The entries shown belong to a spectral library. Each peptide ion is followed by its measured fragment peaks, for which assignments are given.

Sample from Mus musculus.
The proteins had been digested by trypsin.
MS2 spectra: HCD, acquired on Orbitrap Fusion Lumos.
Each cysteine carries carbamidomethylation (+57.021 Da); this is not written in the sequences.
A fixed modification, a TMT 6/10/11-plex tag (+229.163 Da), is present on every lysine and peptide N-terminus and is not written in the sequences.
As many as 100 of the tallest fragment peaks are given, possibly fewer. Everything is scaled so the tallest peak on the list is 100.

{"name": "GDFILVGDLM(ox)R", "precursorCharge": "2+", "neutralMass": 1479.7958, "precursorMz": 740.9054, "peaks": {"120.08": [1, "imm(F)"],"158.09": [2, "y1-17"],"175.12": [10, "y1"],"178.20": 2,"178.20": 3,"230.17": [7, "whole tag"],"241.13": 4,"258.16": [2, "y2-64"],"272.12": [1, "int VGD"],"287.19": [2, "b1"],"330.23": 2,"354.21": 2,"371.24": [22, "y3-64"],"376.28": 1,"385.21": [1, "int LVGD"],"402.22": [18, "b2"],"435.24": [3, "y3"],"486.27": [1, "y4-64"],"521.29": [5, "a3"],"543.29": [3, "y5-64"],"549.29": [14, "b3"],"634.38": [7, "a4"],"642.36": [3, "y6-64"],"651.87": 1,"662.37": [25, "b4"],"673.87": 7,"687.89": 1,"699.90": 2,"708.91": [100, "precursor-64^2"],"731.90": [1, "precursor-18^2"],"733.39": 3,"747.46": [4, "a5"],"755.44": [6, "y7-64"],"775.46": [28, "b5"],"846.53": [4, "a6"],"868.53": [4, "y8-64"],"874.52": [10, "b6"],"931.55": [4, "b7"],"974.59": 1,"1015.59": [16, "y9-64"],"1018.58": [3, "a8"],"1046.57": [30, "b8"],"1130.62": [3, "y10-64"],"1131.66": [2, "a9"],"1159.66": [3, "b9"],"1187.64": 5,"1216.68": 1,"1241.66": 2,"1242.68": 1,"1244.67": 2,"1258.68": 10,"1259.68": 13,"1261.69": 12,"1262.69": 15,"1303.71": 3,"1317.72": 1}}
Match confidence: 99%

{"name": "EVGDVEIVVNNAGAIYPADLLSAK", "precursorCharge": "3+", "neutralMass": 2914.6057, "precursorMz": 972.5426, "peaks": {"120.08": 11,"136.08": [10, "imm(Y)"],"169.06": 3,"169.10": [3, "int PA"],"169.13": 5,"171.15": 3,"175.12": 8,"178.20": 31,"186.09": [5, "int NA"],"197.13": 5,"211.14": 3,"214.12": [3, "int VN"],"229.09": [6, "int NN"],"229.12": [3, "int VE"],"230.17": [29, "whole tag"],"267.11": 2,"268.17": 4,"283.10": 4,"284.12": [21, "int PAD"],"300.13": [5, "int NNA"],"311.14": 4,"323.10": 3,"328.16": [3, "int VNN"],"340.13": 3,"342.20": [3, "int VEI"],"357.15": [4, "int NNAG"],"359.21": [8, "b1"],"369.21": 5,"375.17": 3,"376.28": [40, "y1"],"382.17": 3,"394.14": 4,"397.21": [11, "int PADL"],"411.16": 3,"425.25": 7,"429.72": 7,"442.28": 17,"447.19": [3, "int YPAD"],"447.31": [36, "y2"],"458.28": [6, "b2"],"459.24": 4,"475.34": 3,"486.27": 14,"534.35": [39, "y3"],"535.80": 10,"536.30": 11,"546.38": 9,"553.31": 4,"571.32": 29,"604.35": 3,"607.34": 3,"617.42": 10,"630.33": [31, "b4"],"641.86": 3,"645.45": 3,"647.43": [19, "y4"],"686.35": 15,"699.37": 3,"699.88": 5,"726.89": 5,"729.40": [20, "b5"],"731.51": 4,"734.90": 6,"735.40": 10,"753.41": 3,"754.40": 3,"754.89": 3,"755.40": 6,"760.51": [19, "y5"],"779.37": 3,"830.45": [7, "a6"],"846.53": 3,"858.44": [100, "b6"],"875.54": [8, "y6"],"929.43": 10,"943.53": 6,"946.58": [5, "y7"],"953.51": [4, "b7-18"],"960.56": 3,"961.56": 3,"1042.60": [3, "a8"],"1043.63": [49, "y8"],"1044.63": [51, "y8 iso1"],"1045.56": 3,"1052.58": [3, "b8-18"],"1053.58": [4, "b8-18 iso1"],"1060.63": 6,"1070.59": [49, "b8"],"1169.66": [19, "b9"],"1170.66": [21, "b9 iso1"],"1201.69": 3,"1206.69": [27, "y9"],"1207.70": [27, "y9 iso1"],"1283.70": [5, "b10"],"1284.71": [6, "b10 iso1"],"1319.78": [6, "y10"],"1320.78": [8, "y10 iso1"],"1447.84": [4, "y12"],"1448.84": 6,"1526.82": 3}}
Match confidence: 99%

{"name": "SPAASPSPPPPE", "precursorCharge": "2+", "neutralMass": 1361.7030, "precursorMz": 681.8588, "peaks": {"136.08": 7,"157.10": [2, "int SP-28"],"167.08": [6, "int SP-18"],"167.12": [6, "int PP-28"],"169.10": [1, "int PA"],"173.15": 2,"175.12": 3,"178.20": 14,"185.09": [5, "int SP"],"188.16": 1,"195.11": [15, "int PP"],"213.12": 8,"230.17": [19, "whole tag"],"240.13": [2, "int PAA"],"244.11": 2,"245.11": [55, "y2"],"249.16": 6,"254.11": 4,"264.13": [2, "int PSP-18"],"277.15": 2,"282.15": [2, "int PSP"],"289.21": [7, "a1"],"299.19": 2,"309.16": 2,"310.18": 3,"313.18": 2,"317.20": [28, "b1"],"322.18": 3,"327.17": [6, "int PAAS"],"342.17": [100, "y3"],"347.71": 3,"361.71": 3,"370.71": 2,"376.28": 5,"379.20": [1, "int PSPP"],"384.24": 2,"396.22": 4,"405.22": 6,"424.22": [2, "int PAASP"],"439.22": [59, "y4"],"439.24": 2,"453.75": 3,"457.30": [6, "a3"],"473.33": 2,"477.32": 3,"483.26": 2,"485.29": [23, "b3"],"493.24": 2,"497.28": 3,"502.27": 7,"511.25": [3, "int PAASPS"],"511.28": 5,"528.33": [11, "a4"],"536.27": [41, "y5"],"556.33": [52, "b4"],"557.24": 6,"613.35": 2,"615.37": [12, "a5"],"618.82": 3,"625.35": [32, "b5-18"],"627.33": 2,"627.83": 33,"643.36": [75, "b5"],"645.41": 2,"646.42": 3,"652.32": 3,"659.83": 2,"678.41": 6,"698.42": 2,"717.42": 2,"718.42": 2,"722.40": [2, "b6-18"],"724.32": 3,"740.41": [5, "b6"],"750.34": 2,"781.44": 2,"783.46": 2,"791.42": 2,"797.43": 5,"799.45": [37, "a7"],"809.44": [45, "b7-18"],"827.45": [60, "b7"],"862.50": 6,"896.50": [2, "a8"],"897.39": 2,"906.49": [2, "b8-18"],"924.50": [2, "b8"],"982.54": 2,"1025.49": 2,"1026.58": 2,"1068.58": 2,"1069.58": 8,"1079.50": 2,"1086.61": 1,"1096.52": 9,"1099.53": 2,"1160.65": 4,"1204.70": 2,"1207.71": 2,"1208.71": 2}}
Match confidence: 99%

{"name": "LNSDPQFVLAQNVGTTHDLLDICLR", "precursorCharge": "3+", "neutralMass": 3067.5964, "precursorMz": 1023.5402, "peaks": {"120.08": [27, "imm(F)"],"175.12": [6, "y1"],"178.20": 3,"178.20": 24,"185.13": [3, "int LA"],"200.10": [3, "int AQ"],"214.12": [2, "int NV"],"219.15": 3,"226.12": [16, "int PQ"],"230.17": [11, "whole tag"],"239.11": [2, "int TH"],"243.11": [3, "int QN"],"253.09": [3, "int HD"],"274.12": [2, "int IC"],"286.14": 4,"288.20": [2, "y2"],"313.19": [2, "int LAQ"],"314.15": [2, "int AQN"],"315.26": [2, "a1"],"343.25": [5, "b1"],"366.18": [2, "int HDL"],"373.19": [4, "int PQF"],"376.28": 10,"378.71": 3,"387.22": 8,"431.21": [3, "y3-17"],"442.74": 9,"448.23": [5, "y3"],"457.30": [4, "b2"],"472.26": [4, "int PQFV"],"475.34": 2,"489.36": 3,"490.32": 4,"512.21": 3,"516.27": 23,"544.33": [4, "b3"],"561.32": [38, "y4"],"561.36": 7,"565.81": 9,"577.80": [3, "y9^2"],"584.37": 2,"587.37": 2,"594.29": 3,"618.40": 2,"641.35": [2, "b4-18"],"658.35": 3,"659.36": [100, "b4"],"676.34": [8, "y5"],"687.42": 2,"698.42": 3,"738.38": 2,"756.41": [7, "b5"],"773.43": 2,"789.43": [8, "y6"],"811.50": 4,"823.47": 3,"853.41": 3,"856.47": [6, "a6"],"866.46": [2, "b6-18"],"883.47": 2,"884.47": [71, "b6"],"902.51": [29, "y7"],"921.51": 2,"1003.54": [11, "a7"],"1008.54": 4,"1013.56": 4,"1017.54": [19, "y8"],"1031.54": [38, "b7"],"1084.55": [2, "y19-17^2"],"1102.61": [3, "a8"],"1121.63": 3,"1126.64": 2,"1130.60": [25, "b8"],"1154.60": [13, "y9"],"1235.67": 4,"1243.69": [13, "b9"],"1255.65": [8, "y10"],"1284.71": 2,"1314.72": [8, "b10"],"1334.63": 2,"1356.70": [6, "y11"],"1378.70": 2,"1395.71": [3, "y12-18"],"1396.70": [3, "y12-18 iso1"],"1413.72": [29, "y12"],"1421.75": 6,"1423.70": 2,"1443.79": 2,"1447.72": 2,"1512.78": [8, "y13"],"1609.80": [3, "y14-17"],"1622.90": 3,"1626.83": [8, "y14"],"1645.93": 3,"1737.87": [4, "y15-17"],"1754.89": [3, "y15"],"1825.92": [3, "y16"],"1826.92": [7, "y16 iso1"],"1939.01": [2, "y17"],"1940.00": [4, "y17 iso1"]}}
Match confidence: 99%

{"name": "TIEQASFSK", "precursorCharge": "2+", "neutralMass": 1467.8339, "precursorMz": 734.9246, "peaks": {"120.08": [2, "imm(F)"],"146.08": 3,"155.13": 2,"173.15": 10,"175.16": 2,"176.16": 7,"178.20": 12,"178.21": 6,"186.15": 5,"188.16": 8,"200.10": [2, "int QA"],"230.17": [100, "whole tag"],"240.10": [2, "int EQ-18"],"243.13": [2, "int IE"],"248.18": 4,"258.11": [2, "int EQ"],"263.07": 11,"269.12": 2,"270.11": 5,"287.19": 11,"303.22": [20, "a1"],"311.13": [2, "int EQA-18"],"313.21": 4,"329.15": [2, "int EQA"],"330.22": 2,"330.23": 2,"331.22": [63, "b1"],"334.11": 7,"372.28": 3,"376.28": [27, "y1"],"380.16": 2,"400.28": 3,"416.31": [14, "a2"],"417.14": 4,"426.29": [5, "b2-18"],"443.32": 2,"444.30": [34, "b2"],"463.31": [39, "y2"],"529.32": 2,"543.29": 2,"545.35": [16, "a3"],"573.35": [57, "b3"],"590.37": 9,"610.38": [29, "y3"],"673.41": [16, "a4"],"679.40": [3, "y4-18"],"683.39": [2, "b4-18"],"687.36": 2,"697.41": [56, "y4"],"701.40": [57, "b4"],"701.93": 3,"702.94": 6,"712.91": 7,"719.92": 3,"725.92": [19, "precursor-18^2"],"744.45": [10, "a5"],"750.43": [3, "y5-18"],"768.45": [48, "y5"],"772.44": [44, "b5"],"785.47": 2,"800.45": 2,"831.48": [6, "a6"],"841.46": [10, "b6-18"],"859.47": [38, "b6"],"878.49": [7, "y6-18"],"879.48": [15, "y6-17"],"896.50": [33, "y6"],"946.47": 3,"960.54": 3,"978.55": [12, "a7"],"988.53": [13, "b7-18"],"989.52": [2, "b7-17"],"990.51": 2,"1006.54": [17, "b7"],"1025.55": [45, "y7"],"1036.51": 2,"1065.58": [2, "a8"],"1075.56": [4, "b8-18"],"1085.57": 2,"1093.57": [13, "b8"],"1110.60": 2,"1111.58": 11,"1120.62": [2, "y8-18"],"1138.63": [31, "y8"],"1154.58": 2,"1160.60": 2,"1167.55": 2,"1221.67": 4,"1239.68": 26,"1270.70": 2,"1275.68": 3,"1278.69": 5,"1281.69": 3,"1283.70": 2,"1292.71": 3,"1293.70": 11,"1296.71": 13,"1310.72": 29,"1311.71": 59,"1314.72": 75}}
Match confidence: 99%

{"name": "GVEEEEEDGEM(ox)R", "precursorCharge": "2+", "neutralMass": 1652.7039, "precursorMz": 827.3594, "peaks": {"125.96": 1,"136.08": 2,"138.06": 2,"139.74": 2,"147.96": 2,"148.00": 2,"148.01": 2,"148.02": 2,"154.69": 1,"172.34": 2,"175.12": [5, "y1"],"178.20": 15,"178.21": 12,"178.95": 2,"185.37": 2,"210.03": 3,"218.67": 2,"230.17": [6, "whole tag"],"258.16": [10, "y2-64"],"267.11": 2,"267.77": 2,"287.19": [3, "b1"],"291.71": 2,"322.15": [3, "y2"],"343.42": 2,"358.27": [2, "a2"],"386.26": [4, "b2"],"388.24": 3,"444.22": [19, "y4-64"],"508.22": [4, "y4"],"515.30": [6, "b3"],"558.35": 9,"644.35": [7, "b4"],"669.30": 2,"686.37": 3,"727.91": 2,"728.35": 2,"730.35": 3,"739.30": 3,"752.34": 5,"759.35": 2,"773.39": [4, "b5"],"786.35": 4,"795.36": [100, "precursor-64^2"],"795.42": 3,"800.41": 7,"802.42": 3,"840.30": 2,"902.43": [6, "b6"],"1030.36": 2,"1031.47": [5, "b7"],"1075.42": [4, "y9-64"],"1146.50": [23, "b8"],"1203.52": [4, "b9"],"1204.46": [4, "y10-64"],"1304.56": [5, "a10"],"1332.56": [6, "b10"],"1360.56": 4,"1417.57": 3,"1431.59": 4,"1432.60": 8,"1434.60": 8,"1435.59": 10,"1654.10": 2}}
Match confidence: 99%